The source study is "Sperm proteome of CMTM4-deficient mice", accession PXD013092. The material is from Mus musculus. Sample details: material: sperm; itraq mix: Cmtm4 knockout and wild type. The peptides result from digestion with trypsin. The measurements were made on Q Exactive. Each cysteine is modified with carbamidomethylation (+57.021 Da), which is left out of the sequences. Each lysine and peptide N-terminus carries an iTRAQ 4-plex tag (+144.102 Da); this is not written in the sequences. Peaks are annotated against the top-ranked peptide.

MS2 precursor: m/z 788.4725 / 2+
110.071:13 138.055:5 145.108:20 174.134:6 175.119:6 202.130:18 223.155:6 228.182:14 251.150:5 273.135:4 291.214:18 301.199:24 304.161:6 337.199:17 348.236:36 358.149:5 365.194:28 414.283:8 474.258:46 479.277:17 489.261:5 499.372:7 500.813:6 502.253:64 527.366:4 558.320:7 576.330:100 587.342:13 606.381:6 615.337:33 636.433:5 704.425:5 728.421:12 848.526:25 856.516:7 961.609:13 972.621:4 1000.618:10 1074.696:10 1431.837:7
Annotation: y1 +K 291.21, y2 +G 348.24, y3 +M 479.28, y4 +P 576.33, y5 +K 848.53, y6 +L 961.61, y7 +L 1074.70, y8++ +H 606.38, b1 +G 202.13, b2 +Y 365.19, b3 +H 502.25, b4 +L 615.34, b5 +L 728.42, b6 +K 1000.62, b6++ 500.81, y4-H2O 558.32, a1 174.13, a2 337.20, a3 474.26, a4 587.34, a6 972.62, HL-CO internal 223.16, HL internal 251.15, LLK internal 499.37, HLLK internal 636.43, H immonium 110.07, whole tag 145.11
Peptide call: GYHLLKPMGK
Estimated probability: 99%
Mods: only the fixed ones | Precursor mass error: -1.8 ppm | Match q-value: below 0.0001 | Source protein: Synaptic vesicle membrane protein VAT-1 homolog (Vat1, Q62465) | Location: 285-294 | Protein's organism: Mus musculus | Observed mass: 1574.930 Da | Residues whose order the peaks leave open: none